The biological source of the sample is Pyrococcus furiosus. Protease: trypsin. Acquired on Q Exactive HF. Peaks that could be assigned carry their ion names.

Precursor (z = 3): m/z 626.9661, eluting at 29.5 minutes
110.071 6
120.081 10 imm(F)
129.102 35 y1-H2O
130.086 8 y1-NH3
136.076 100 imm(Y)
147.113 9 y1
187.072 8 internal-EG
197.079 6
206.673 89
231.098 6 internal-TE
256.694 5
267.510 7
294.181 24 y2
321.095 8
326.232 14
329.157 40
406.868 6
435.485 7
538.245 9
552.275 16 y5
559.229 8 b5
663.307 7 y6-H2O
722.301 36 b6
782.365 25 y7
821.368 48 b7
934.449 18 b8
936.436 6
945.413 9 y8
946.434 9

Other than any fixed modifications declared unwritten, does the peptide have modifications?
None.

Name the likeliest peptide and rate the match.
KEGDEYVIYTEGSNFK
Probability correct: 99%

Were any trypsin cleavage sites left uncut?
1 altogether: after K1.

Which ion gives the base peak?
m/z 136.076 corresponds to imm(Y), i.e. the immonium ion of tyrosine.

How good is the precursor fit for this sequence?
The calculated m/z equals 626.9634; accordingly, the error equals +4.3 ppm.

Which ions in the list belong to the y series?
y1, y2, y5, y7 and y8.